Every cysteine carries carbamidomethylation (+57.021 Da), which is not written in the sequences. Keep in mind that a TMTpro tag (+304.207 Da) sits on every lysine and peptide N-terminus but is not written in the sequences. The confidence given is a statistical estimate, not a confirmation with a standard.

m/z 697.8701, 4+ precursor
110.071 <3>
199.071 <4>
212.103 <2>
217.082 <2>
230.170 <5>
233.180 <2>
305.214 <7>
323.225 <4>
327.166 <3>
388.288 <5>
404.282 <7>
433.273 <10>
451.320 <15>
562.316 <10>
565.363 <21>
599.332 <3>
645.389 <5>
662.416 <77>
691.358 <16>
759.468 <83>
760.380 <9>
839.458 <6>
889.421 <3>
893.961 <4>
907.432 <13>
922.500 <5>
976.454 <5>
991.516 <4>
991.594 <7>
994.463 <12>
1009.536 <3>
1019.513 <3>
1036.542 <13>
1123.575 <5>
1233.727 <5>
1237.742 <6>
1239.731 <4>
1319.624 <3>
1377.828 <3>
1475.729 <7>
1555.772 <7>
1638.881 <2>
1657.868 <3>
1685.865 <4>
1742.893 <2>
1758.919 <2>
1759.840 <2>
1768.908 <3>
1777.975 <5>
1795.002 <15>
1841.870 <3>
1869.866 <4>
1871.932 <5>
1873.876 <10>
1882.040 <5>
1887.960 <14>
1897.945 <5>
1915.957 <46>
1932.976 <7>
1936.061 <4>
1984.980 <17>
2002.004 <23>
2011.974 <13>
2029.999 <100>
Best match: QEESESPVERPLTENPPNK (prob. 99%)
Elemental formula: C107[13C]14H196N28[15N]4O42 | Calculated mass: 2787.4536 Da | Error: -0.8 ppm | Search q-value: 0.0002 | Protein: SRSF protein kinase 1 (Srpk1, A0A9K3Y6Q8) | Position in protein: 306-324 | Order not fixed by the main ion series: S4-E5, P7-E9, P11-L12
What each peak is: 199.071 = internal ES-H2O | 212.103 = internal NP | 217.082 = internal ES | 305.214 = whole tag | 433.273 = b1 | 451.320 = y1 | 562.316 = b2 | 565.363 = y2 | 645.389 = y3-NH3 | 662.416 = y3 | 691.358 = b3 | 759.468 = y4 | 760.380 = b4-H2O | 889.421 = b5-H2O | 893.961 = b13 2+ | 907.432 = b5 | 976.454 = b6-H2O | 994.463 = b6 | 1319.624 = b9 | 1475.729 = b10 | 1657.868 = a12 | 1685.865 = b12 | 1768.908 = b13-H2O | 1777.975 = y13-NH3 | 1795.002 = y13 | 1882.040 = y14 | 1887.960 = a14 | 1897.945 = b14-H2O | 1915.957 = b14 | 2002.004 = a15 | 2011.974 = b15-H2O | 2029.999 = b15

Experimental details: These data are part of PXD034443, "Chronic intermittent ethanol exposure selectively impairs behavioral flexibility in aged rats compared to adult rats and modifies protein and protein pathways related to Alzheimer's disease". The sample was sourced from Rattus norvegicus. Sample conditions: material: hippocampus; time: young adult (8 weeks old at start); tmt mix: ethanol gavage and water gavage rats; fraction: 10. Peptides were produced with trypsin as the protease. Which instrument? Q Exactive HF.